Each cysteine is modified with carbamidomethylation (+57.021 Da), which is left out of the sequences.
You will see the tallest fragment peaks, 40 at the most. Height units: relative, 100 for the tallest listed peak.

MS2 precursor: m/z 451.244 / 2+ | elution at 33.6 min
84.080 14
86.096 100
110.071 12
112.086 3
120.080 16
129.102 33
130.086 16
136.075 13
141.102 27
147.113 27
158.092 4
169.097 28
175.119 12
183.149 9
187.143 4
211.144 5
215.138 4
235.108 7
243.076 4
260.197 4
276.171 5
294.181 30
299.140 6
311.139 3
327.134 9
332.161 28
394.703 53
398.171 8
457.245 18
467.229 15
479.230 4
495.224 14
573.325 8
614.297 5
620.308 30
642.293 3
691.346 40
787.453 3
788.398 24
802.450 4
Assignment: IPAYYFK 99%
Modifications: none
Monoisotopic mass: 900.4745 Da
Bonds covered: 6 of 6
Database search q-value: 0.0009
Protein: Valine--tRNA ligase (valS, A0A2A6EC74)
Position in protein: 430-436
Observed mass: 900.473 Da
Assigned peaks: 84.08 K-NH3 immonium, 86.10 L/I immonium, 120.08 F immonium, 129.10 y1-H2O, 130.09 y1-NH3, 136.08 Y immonium, 141.10 PA-CO internal, 147.11 y1, 169.10 PA internal, 183.15 a2, 211.14 b2, 235.11 AY internal, 276.17 y2-H2O, 294.18 y2, 299.14 YY-CO internal, 311.14 YF internal, 327.13 YY internal, 332.16 PAY internal, 394.70 y6++, 398.17 AYY internal, 457.25 y3, 495.22 PAYY internal, 620.31 y4, 642.29 PAYYF internal, 691.35 y5, 788.40 y6

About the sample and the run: The sample was sourced from Prevotella intermedia ATCC 25611 = DSM 20706. Experimental condition: strain: ATCC 25611; medium: brain-heart infusion and tryptic soy broth with hemin, vitamin K and cysteine; time: 24 h growth. The proteins were cleaved with trypsin. Which instrument? Orbitrap Fusion Lumos.